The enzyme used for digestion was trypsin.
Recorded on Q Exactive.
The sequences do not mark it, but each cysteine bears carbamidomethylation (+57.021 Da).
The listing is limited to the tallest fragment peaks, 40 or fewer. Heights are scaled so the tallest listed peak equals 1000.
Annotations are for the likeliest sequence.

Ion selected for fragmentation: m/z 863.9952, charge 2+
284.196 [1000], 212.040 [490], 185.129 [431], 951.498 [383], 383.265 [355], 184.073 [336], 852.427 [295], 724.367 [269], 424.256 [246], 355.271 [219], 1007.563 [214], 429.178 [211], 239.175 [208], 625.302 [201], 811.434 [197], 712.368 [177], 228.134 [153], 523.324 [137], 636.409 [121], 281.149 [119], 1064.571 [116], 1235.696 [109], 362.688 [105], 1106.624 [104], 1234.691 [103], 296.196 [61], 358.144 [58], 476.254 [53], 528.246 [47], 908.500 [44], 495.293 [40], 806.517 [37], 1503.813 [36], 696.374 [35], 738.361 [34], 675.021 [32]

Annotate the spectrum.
{"281.149": "y2 +VY", "185.129": "b2 +LA", "284.196": "b3 +V", "383.265": "b4 +V", "811.434": "b8", "908.500": "b9 +P", "1007.563": "b10 +V", "1106.624": "b11 +V", "1234.691": "b12 +Q", "355.271": "a4", "296.196": "internal VVP", "358.144": "internal PEM", "424.256": "internal PVVQ", "429.178": "internal PEMA", "523.324": "internal PVVQV", "625.302": "internal PEMAPV", "636.409": "internal PVVQVL", "1235.696": "b12 M+1"}

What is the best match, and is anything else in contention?
LAVVPEMAPVVQVLVY (0.99)

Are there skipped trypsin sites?
There are none.

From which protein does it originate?
Alpha-2-macroglobulin (LOC106580921, A0A1S3NRT6), residues 544 to 559.